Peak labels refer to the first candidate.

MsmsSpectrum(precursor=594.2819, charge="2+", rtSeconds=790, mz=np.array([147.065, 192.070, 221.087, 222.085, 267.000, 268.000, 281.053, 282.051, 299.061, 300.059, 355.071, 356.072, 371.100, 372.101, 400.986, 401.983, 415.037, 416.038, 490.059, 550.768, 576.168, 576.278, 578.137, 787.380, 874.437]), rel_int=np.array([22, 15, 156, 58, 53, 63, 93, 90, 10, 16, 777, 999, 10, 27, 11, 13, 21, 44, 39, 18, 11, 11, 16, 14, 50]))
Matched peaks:
mz,ion
787.380,y8
Best match: GLETGDWGGAPK
Confidence in the match: toss-up

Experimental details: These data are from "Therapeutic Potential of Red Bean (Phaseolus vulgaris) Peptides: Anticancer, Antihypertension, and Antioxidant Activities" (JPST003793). Sample origin: Homo sapiens. Conditions of this sample: strain: SiHa (cervical carcinoma); material: cells; treatment: untreated; time: 24 h; medium: DMEM with 10% fetal bovine serum; method: nanoLC-Q-TOF shotgun proteomics. Cleavage enzyme: trypsin.